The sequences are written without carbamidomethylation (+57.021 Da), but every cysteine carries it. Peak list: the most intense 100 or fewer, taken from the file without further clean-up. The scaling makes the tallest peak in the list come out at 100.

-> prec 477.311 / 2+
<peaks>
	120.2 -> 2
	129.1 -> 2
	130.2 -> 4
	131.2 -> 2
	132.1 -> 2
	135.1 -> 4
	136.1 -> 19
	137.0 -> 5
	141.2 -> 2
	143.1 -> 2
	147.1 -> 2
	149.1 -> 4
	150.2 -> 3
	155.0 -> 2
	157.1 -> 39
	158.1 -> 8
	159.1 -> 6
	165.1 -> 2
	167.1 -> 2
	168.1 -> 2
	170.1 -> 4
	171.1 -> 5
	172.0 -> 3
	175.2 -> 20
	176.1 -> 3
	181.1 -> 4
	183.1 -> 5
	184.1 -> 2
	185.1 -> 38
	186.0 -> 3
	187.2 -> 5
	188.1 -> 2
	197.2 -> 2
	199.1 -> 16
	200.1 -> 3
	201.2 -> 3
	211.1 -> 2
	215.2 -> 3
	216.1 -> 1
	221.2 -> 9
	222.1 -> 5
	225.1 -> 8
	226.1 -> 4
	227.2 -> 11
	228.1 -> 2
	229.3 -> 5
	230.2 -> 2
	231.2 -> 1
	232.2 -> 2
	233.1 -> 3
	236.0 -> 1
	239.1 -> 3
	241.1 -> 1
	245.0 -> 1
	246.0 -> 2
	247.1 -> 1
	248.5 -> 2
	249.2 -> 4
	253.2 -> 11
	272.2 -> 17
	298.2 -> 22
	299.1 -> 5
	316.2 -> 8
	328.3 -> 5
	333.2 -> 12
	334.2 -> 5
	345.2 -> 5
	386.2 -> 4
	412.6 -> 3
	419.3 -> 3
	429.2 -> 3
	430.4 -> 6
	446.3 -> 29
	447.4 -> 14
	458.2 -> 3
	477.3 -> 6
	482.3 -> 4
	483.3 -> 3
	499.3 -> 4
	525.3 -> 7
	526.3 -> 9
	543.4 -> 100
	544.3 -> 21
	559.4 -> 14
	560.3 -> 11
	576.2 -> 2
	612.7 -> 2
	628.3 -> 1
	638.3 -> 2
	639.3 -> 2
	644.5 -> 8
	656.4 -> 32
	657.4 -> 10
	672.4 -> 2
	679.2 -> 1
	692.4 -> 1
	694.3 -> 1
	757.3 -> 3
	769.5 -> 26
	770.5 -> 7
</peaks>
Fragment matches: y5 543.4, a2 157.1, b2 185.1, y6 656.4, y4 446.3, y7 769.5, b3 298.2, y5+i 544.3, y1 175.2, y5^2 272.2, y6+i 657.4, y5-17 526.3, y7+i 770.5, y5-18 525.3, y3 345.2, b2-18 167.1, y2 232.2
Candidate sequences: {"ALILPTLGR": "99%"}
Mods: none; Elemental formula: C44H80N12O11; Theoretical neutral mass: 952.6070 Da; Cleavages seen: 7 of 8; Order not fixed by the main ion series: A1-L2

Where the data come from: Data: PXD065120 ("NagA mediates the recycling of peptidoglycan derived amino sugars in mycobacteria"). The origin of the sample is Mycolicibacterium smegmatis. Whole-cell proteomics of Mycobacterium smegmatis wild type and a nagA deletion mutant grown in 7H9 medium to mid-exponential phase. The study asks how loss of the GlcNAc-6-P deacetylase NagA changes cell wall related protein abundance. Recorded for this sample: material: whole cells; medium: Middlebrook 7H9; time: mid-exponential phase (OD600 0.8); genotype: wild type. Digestion enzyme: trypsin. The measurements were made on Orbitrap Fusion. Fragment tolerance: 0.5 m/z.